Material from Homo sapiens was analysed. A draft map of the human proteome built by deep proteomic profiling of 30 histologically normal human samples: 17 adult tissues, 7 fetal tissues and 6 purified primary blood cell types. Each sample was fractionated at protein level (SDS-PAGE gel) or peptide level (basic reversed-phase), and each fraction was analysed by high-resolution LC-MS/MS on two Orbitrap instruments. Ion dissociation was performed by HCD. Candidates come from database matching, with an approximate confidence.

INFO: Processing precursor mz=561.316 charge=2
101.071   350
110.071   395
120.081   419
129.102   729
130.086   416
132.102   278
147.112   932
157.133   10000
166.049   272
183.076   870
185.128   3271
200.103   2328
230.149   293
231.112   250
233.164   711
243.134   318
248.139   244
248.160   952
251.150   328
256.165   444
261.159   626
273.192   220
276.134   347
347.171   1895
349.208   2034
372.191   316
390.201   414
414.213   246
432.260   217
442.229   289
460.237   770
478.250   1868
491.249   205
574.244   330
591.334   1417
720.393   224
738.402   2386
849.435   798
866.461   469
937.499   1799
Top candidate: AIAQFIETTK
Posterior probability: 99%
Monoisotopic mass: 1120.6128 Da
Matched intensity: 91%
Bonds covered: 8 of 9
Protein: Tyrosine-protein phosphatase non-receptor type 6 (PTPN6, P29350)
Residues: 511-520
Protein's organism: Homo sapiens
Neutral mass: 1120.617 Da
Stretches of unproven order: A1-I2
Interpreted peaks: 101.071 imm Q, 120.081 imm F, 129.102 y1-H2O, 130.086 y1-NH3, 147.112 y1, 157.133 a2, 185.128 b2, 200.103 internal AQ, 230.149 y2-H2O, 233.164 internal FI-CO, 243.134 internal IE, 248.139 internal QF-CO, 248.160 y2, 256.165 b3, 261.159 internal FI, 276.134 internal QF, 347.171 internal AQF, 349.208 y3, 372.191 internal FIE-H2O, 390.201 internal FIE, 460.237 y4-H2O, 478.250 y4, 491.249 internal FIET, 591.334 y5, 720.393 y6-H2O, 738.402 y6, 849.435 y7-NH3, 866.461 y7, 937.499 y8